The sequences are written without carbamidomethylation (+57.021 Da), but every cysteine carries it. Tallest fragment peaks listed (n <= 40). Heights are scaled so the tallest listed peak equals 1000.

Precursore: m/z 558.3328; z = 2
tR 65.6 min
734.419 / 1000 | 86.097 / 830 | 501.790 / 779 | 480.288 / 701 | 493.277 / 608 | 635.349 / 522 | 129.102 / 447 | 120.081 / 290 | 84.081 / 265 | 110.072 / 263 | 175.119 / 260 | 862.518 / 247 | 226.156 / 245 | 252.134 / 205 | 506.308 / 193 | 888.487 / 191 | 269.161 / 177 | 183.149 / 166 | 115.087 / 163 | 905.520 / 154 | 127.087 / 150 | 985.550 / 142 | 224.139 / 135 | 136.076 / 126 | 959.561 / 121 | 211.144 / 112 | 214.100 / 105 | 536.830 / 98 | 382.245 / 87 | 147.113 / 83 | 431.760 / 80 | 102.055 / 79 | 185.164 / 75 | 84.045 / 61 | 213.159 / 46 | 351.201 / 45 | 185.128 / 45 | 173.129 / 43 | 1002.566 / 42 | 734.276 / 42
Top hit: IPK[Carbamyl]VEAFIR
Probability correct: 90%
Mods: carbamylation on K3; Molecular formula: C52H86N14O13; Calculated monoisotopic mass: 1114.6499 Da; Matched intensity: 60%
Peak annotations: y6 (734.42) | imm(L/I) (86.10) | y8++ (501.79) | y8-NH3++ (493.28) | y5 (635.35) | imm(F) (120.08) | y1 (175.12) | y4 (506.31) | y7-NH3 (888.49) | int. PK[Carbamyl] (269.16) | a2 (183.15) | y7 (905.52) | y8-NH3 (985.55) | b2 (211.14) | b3 (382.25) | imm(E) (102.06) | imm(E-H2O) (84.05) | y8 (1002.57)

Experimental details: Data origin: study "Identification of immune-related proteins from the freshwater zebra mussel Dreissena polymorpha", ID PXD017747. The specimen is from Dreissena polymorpha. Enzyme used for proteolysis: trypsin. Which instrument? Q Exactive HF.